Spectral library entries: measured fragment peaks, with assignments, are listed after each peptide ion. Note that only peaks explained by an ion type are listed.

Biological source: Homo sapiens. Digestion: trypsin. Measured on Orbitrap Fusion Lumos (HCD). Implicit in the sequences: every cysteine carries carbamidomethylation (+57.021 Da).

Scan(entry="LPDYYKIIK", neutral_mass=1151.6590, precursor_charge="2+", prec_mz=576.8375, msms={
    129.102: (0.348, "y1-H2O"),
    130.086: (0.158, "y1-NH3"),
    136.076: (0.074, "immonium Y"),
    147.113: (0.293, "y1"),
    183.149: (0.404, "a2"),
    185.092: (0.223, "int. PD-CO"),
    211.144: (0.098, "b2"),
    213.087: (0.399, "int. PD"),
    242.187: (0.040, "y2-H2O"),
    251.104: (0.048, "int. DY-CO"),
    260.198: (0.161, "y2"),
    279.099: (0.065, "int. DY"),
    292.166: (0.128, "int. YK"),
    298.177: (0.020, "a3"),
    308.162: (0.019, "b3-H2O"),
    326.172: (0.108, "b3"),
    355.271: (0.026, "y3-H2O"),
    373.282: (0.098, "y3"),
    376.152: (0.234, "int. PDY"),
    381.696: (0.022, "b6-H2O(2+)"),
    390.700: (0.028, "b6(2+)"),
    405.251: (0.048, "int. YKI"),
    414.256: (0.025, "y6(2+)"),
    442.162: (0.074, "int. DYY"),
    447.245: (0.033, "b7(2+)"),
    455.231: (0.042, "int. YYK"),
    461.242: (0.047, "a4"),
    471.769: (0.049, "y7(2+)"),
    489.236: (0.025, "b4"),
    501.378: (0.122, "y4"),
    511.292: (0.076, "y8-H2O(2+)"),
    518.334: (0.025, "int. YKII"),
    520.296: (1.000, "y8(2+)"),
    539.215: (0.145, "int. PDYY"),
    568.316: (0.118, "int. YYKI"),
    570.260: (0.050, "int. DYYK"),
    624.305: (0.027, "a5"),
    652.301: (0.040, "b5"),
    664.442: (0.186, "y5"),
    667.311: (0.185, "int. PDYYK"),
    752.399: (0.040, "a6"),
    762.383: (0.141, "b6-H2O"),
    780.395: (0.327, "b6"),
    827.505: (0.351, "y6"),
    865.478: (0.036, "a7"),
    875.469: (0.061, "b7-H2O"),
    893.479: (0.259, "b7"),
    924.524: (0.033, "y7-H2O"),
    942.531: (0.580, "y7"),
    1039.583: (0.293, "y8")
})
Conf.: secure

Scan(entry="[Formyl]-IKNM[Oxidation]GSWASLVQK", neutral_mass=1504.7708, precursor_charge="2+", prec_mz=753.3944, msms={
    129.102: (1.000, "y1-H2O"),
    130.086: (0.183, "y1-NH3"),
    147.112: (0.327, "y1"),
    159.091: (0.074, "immonium W"),
    201.124: (0.044, "int. SL"),
    228.134: (0.181, "int. VQ"),
    242.186: (0.057, "a2"),
    252.170: (0.420, "b2-H2O"),
    257.160: (0.525, "y2-H2O"),
    258.145: (0.768, "y2-NH3"),
    262.086: (0.085, "int. NM[Oxidation]"),
    270.181: (0.198, "b2"),
    275.171: (0.491, "y2"),
    345.154: (0.050, "int. SWA"),
    366.213: (0.190, "b3-H2O"),
    367.198: (0.209, "b3-NH3"),
    371.231: (0.044, "int. ASLV"),
    374.240: (0.385, "y3"),
    384.224: (0.138, "b3"),
    466.719: (0.051, "b8(2+)"),
    467.261: (0.093, "b4-CH4SO"),
    487.326: (0.152, "y4"),
    501.231: (0.081, "b9-H2O(2+)"),
    510.232: (0.063, "b9(2+)"),
    531.258: (0.057, "b4"),
    574.356: (0.308, "y5"),
    611.317: (0.045, "b6-CH4SO"),
    645.393: (0.253, "y6"),
    650.856: (0.052, "y12-CH4SO(2+)"),
    657.306: (0.066, "b6-H2O"),
    675.314: (0.046, "b6"),
    682.856: (0.051, "y12(2+)"),
    683.353: (0.080, "y12(2+) isotope"),
    721.391: (0.114, "parent-CH4SO(2+)"),
    721.895: (0.120, "parent-CH4SO(2+) isotope"),
    744.382: (0.059, "parent-H2O(2+)"),
    744.886: (0.148, "parent-NH3(2+)"),
    831.471: (0.155, "y7"),
    833.399: (0.047, "a7"),
    861.394: (0.042, "b7"),
    918.503: (0.117, "y8"),
    932.433: (0.054, "b8"),
    958.490: (0.040, "y9-NH3"),
    975.523: (0.328, "y9"),
    1001.456: (0.189, "b9-H2O"),
    1019.469: (0.113, "b9"),
    1058.566: (0.194, "y10-CH4SO"),
    1068.542: (0.061, "b10-CH4SO"),
    1104.556: (0.069, "y10-H2O"),
    1114.541: (0.093, "b10-H2O"),
    1122.565: (0.117, "y10"),
    1132.560: (0.091, "b10"),
    1172.604: (0.222, "y11-CH4SO"),
    1213.614: (0.052, "b11-H2O"),
    1214.599: (0.070, "b11-NH3"),
    1236.606: (0.155, "y11")
})
Conf.: probable